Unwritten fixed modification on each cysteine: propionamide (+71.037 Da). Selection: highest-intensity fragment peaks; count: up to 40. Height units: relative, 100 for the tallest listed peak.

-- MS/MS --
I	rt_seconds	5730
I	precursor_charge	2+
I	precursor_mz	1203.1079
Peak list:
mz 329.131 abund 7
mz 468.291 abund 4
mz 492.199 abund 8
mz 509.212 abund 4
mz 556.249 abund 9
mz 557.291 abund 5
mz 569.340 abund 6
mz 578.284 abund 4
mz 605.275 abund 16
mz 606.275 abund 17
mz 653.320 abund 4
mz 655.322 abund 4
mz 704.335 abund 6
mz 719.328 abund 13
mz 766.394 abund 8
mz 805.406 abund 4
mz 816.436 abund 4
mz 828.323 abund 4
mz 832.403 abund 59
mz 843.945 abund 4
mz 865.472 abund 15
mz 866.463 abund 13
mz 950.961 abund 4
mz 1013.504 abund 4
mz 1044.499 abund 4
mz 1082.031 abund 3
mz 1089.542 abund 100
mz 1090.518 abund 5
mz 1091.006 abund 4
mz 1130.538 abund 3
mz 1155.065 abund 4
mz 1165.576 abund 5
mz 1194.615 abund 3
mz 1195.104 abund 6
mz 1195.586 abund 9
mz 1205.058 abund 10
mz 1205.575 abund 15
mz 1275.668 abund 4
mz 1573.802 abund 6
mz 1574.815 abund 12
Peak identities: 653.320 -> y5 | 766.394 -> y6 +L | 865.472 -> y7 +V | 1275.668 -> y11 | 1573.802 -> y14 +PSN | 843.945 -> y15(2+) +L | 1089.542 -> y19(2+) | 556.249 -> b5 | 719.328 -> b6 +Y | 832.403 -> b7 +L | 1130.538 -> b10 +PSN | 1194.615 -> parent-NH3(2+) | 605.275 -> int. PGCYL
Call: VQPGCYLPSNPEAIVLDIDYK
Certainty: 90%
Modifications: only the fixed ones
Molecular formula: C109H169N25O34S
Monoisotopic mass: 2404.1984 Da
Precursor error: +1.2 ppm
Bond coverage: 8 of 20
From protein: Phosphatidylinositol 4-kinase alpha (PI4KA, P42356)
Taxon: Homo sapiens
Observed mass: 2404.201 Da

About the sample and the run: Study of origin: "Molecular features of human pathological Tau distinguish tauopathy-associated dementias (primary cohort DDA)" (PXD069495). This one is from Homo sapiens. Recorded for this sample: material: cerebral cortex; clinical group: Alzheimer disease; extract: sarkosyl-insoluble fraction. The digestion used trypsin. Measured on timsTOF Pro.